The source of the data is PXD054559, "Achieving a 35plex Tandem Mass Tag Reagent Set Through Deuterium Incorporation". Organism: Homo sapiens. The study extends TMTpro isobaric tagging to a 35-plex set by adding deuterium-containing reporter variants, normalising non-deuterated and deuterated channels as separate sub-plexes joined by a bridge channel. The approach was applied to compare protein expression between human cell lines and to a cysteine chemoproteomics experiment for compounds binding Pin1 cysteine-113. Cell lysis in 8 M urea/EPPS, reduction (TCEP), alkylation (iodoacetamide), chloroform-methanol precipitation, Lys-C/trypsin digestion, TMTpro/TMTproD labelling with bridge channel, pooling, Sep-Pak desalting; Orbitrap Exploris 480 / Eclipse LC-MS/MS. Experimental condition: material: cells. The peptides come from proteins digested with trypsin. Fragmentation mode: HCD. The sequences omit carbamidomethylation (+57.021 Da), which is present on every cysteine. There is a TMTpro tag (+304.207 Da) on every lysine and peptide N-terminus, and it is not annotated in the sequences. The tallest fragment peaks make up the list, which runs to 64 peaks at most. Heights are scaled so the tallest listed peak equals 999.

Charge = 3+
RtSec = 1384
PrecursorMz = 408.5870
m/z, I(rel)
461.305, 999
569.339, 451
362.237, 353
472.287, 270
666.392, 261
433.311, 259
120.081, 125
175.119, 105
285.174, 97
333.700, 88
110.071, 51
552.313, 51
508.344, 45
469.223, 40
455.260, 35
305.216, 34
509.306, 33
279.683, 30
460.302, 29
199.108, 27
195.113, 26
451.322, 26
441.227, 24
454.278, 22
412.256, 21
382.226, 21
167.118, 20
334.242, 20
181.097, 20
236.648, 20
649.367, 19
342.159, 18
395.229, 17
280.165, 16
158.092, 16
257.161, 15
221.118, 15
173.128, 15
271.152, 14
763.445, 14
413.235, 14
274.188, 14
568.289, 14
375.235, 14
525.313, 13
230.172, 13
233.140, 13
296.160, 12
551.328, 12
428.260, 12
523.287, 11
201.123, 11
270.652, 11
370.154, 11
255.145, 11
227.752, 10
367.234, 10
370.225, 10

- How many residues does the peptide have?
  9 residues.

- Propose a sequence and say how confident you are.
  GVPPPPTVR
Confidence in the match: firm

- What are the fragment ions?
  158.092 (y1-NH3), 167.118 (int. PP-CO), 173.128 (int. TV-CO), 175.119 (y1), 181.097 (int. PT-H2O), 195.113 (int. PP), 199.108 (int. PT), 201.123 (int. TV), 236.648 (y4(2+)), 257.161 (y2-NH3), 274.188 (y2), 285.174 (y5(2+)), 296.160 (int. PPT), 305.216 (intact tag), 333.700 (y6(2+)), 334.242 (a1), 362.237 (b1), 375.235 (y3), 382.226 (y7(2+)), 395.229 (int. PPTV), 433.311 (a2), 454.278 (y4-H2O), 455.260 (y4-NH3), 461.305 (b2), 472.287 (y4), 551.328 (y5-H2O), 552.313 (y5-NH3), 569.339 (y5), 649.367 (y6-NH3), 666.392 (y6), 763.445 (y7)

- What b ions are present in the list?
  b1 and b2.

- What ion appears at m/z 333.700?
  m/z 333.700 is due to y6(2+), that is, the last 6 residues (PPPTVR), charge 2+.

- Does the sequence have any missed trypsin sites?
  None.